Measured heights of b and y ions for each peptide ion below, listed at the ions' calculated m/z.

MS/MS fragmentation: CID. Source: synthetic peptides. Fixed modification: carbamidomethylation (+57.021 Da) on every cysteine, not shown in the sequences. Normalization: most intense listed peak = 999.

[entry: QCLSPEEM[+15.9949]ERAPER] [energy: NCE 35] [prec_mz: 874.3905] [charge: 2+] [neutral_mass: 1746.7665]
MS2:
    mz:472.251 int:250 <y4>
    mz:517.240 int:125 <y8 2+>
    mz:628.353 int:500 <y5>
    mz:674.287 int:250 <b11 2+>
    mz:787.335 int:125 <b13 2+>
    mz:810.361 int:999 <y13 2+>
    mz:844.351 int:874 <b7>
    mz:1120.429 int:125 <b9>
    mz:1573.662 int:250 <b13>

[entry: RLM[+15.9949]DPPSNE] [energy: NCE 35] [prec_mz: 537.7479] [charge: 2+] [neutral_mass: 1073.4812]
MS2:
    mz:262.103 int:320 <y2>
    mz:315.157 int:160 <b5 2+>
    mz:363.684 int:120 <b6 2+>
    mz:407.200 int:80 <b7 2+>
    mz:417.228 int:440 <b3>
    mz:446.188 int:280 <y4>
    mz:464.221 int:719 <b8 2+>
    mz:532.255 int:999 <b4>
    mz:543.241 int:280 <y5>
    mz:629.308 int:240 <b5>
    mz:658.268 int:320 <y6>
    mz:813.392 int:679 <b7>
    mz:927.435 int:440 <b8>

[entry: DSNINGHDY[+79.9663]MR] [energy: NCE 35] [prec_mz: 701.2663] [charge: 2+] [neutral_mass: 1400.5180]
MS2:
    mz:306.159 int:30 <y2>
    mz:317.109 int:130 <b3>
    mz:401.141 int:140 <y5 2+>
    mz:429.652 int:50 <y6 2+>
    mz:430.193 int:130 <b4>
    mz:486.673 int:150 <y7 2+>
    mz:543.215 int:280 <y8 2+>
    mz:544.236 int:80 <b5>
    mz:548.690 int:80 <b9 2+>
    mz:549.189 int:290 <y3>
    mz:600.237 int:370 <y9 2+>
    mz:601.258 int:140 <b6>
    mz:614.210 int:90 <b10 2+>
    mz:643.753 int:999 <y10 2+>
    mz:664.216 int:370 <y4>
    mz:738.317 int:120 <b7>
    mz:801.275 int:260 <y5>
    mz:853.344 int:210 <b8>
    mz:858.296 int:749 <y6>
    mz:972.339 int:939 <y7>
    mz:1085.423 int:100 <y8>
    mz:1096.373 int:20 <b9>
    mz:1227.414 int:130 <b10>